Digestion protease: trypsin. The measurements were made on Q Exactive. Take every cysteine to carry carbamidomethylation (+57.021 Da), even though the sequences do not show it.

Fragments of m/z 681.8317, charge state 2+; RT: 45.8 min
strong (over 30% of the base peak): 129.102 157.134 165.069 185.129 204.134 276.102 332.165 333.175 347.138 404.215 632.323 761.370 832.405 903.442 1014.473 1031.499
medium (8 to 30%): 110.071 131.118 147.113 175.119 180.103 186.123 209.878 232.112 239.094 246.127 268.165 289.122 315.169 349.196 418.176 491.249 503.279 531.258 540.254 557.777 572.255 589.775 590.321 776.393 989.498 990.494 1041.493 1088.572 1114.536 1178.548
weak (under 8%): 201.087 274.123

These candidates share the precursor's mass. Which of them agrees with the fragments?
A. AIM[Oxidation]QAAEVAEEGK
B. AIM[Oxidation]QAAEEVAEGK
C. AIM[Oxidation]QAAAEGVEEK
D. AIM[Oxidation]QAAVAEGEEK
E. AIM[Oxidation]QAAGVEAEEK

Answer B: AIM[Oxidation]QAAEEVAEGK. Ion types: b and y; matched: 13 for A, 15 for B, 10 for C, 10 for D and 10 for E.

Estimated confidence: 99%
Peak assignments:
- 157.134: a2
- 832.405: y8
- 903.442: y9
- 204.134: y2
- 404.215: y4
- 185.129: b2
- 276.102: internal M[Oxidation]Q
- 1031.499: y10
- 332.165: b3
- 129.102: y1-H2O
- 333.175: y3
- 761.370: y7
- 632.323: y6
- 347.138: internal M[Oxidation]QA
- 1014.473: y10-NH3
- 503.279: y5
- 1178.548: y11
- 589.775: y11++
- 1114.536: y11-CH4SO
- 147.113: y1
- 186.123: y2-H2O
- 315.169: y3-H2O
- 531.258: b5
- 418.176: internal M[Oxidation]QAA
- 268.165: b3-CH4SO
- 201.087: internal AE